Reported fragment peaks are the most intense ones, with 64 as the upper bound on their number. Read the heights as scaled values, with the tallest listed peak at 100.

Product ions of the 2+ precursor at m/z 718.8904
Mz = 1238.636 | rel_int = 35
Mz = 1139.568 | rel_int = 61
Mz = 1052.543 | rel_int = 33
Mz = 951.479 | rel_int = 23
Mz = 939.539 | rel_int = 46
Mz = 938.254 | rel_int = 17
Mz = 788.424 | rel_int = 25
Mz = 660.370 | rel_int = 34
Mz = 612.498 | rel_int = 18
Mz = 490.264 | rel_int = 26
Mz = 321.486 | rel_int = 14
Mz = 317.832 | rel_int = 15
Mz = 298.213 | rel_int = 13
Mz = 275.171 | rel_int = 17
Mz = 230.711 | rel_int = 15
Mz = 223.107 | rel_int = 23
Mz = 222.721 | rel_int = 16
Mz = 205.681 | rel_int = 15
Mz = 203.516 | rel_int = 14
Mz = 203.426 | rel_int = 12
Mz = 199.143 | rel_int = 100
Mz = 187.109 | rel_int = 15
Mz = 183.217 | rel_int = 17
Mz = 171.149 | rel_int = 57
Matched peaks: a2+ at 171.149; VS internal at 187.109; b2+ at 199.143; y3+ at 275.171; b3+ at 298.213; y6+ at 490.264; y8+ at 660.370; y9+ at 788.424; y10+ at 951.479; y11+ at 1052.543; y12+ at 1139.568; y13+ at 1238.636
Leading candidate: VVVSTYQAVSGAGAK, 99%
Modifications: none
Molecular formula: C63H105N17O21
Theoretical neutral mass: 1435.7671 Da
Explained intensity: 66%
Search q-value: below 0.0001
Source protein: Aspartate-semialdehyde dehydrogenase (asd, O67716)
Position in protein: 152-166
Precursor neutral mass: 1435.766 Da
Order not shown by the fragments: A8-V9, S10-A12, G13-K15

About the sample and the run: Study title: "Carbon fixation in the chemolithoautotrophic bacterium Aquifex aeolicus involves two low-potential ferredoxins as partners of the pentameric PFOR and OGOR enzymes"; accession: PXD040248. Sample: Aquifex aeolicus. Cleaved with trypsin. The instrument in this experiment was Q Exactive; ions were fragmented by HCD.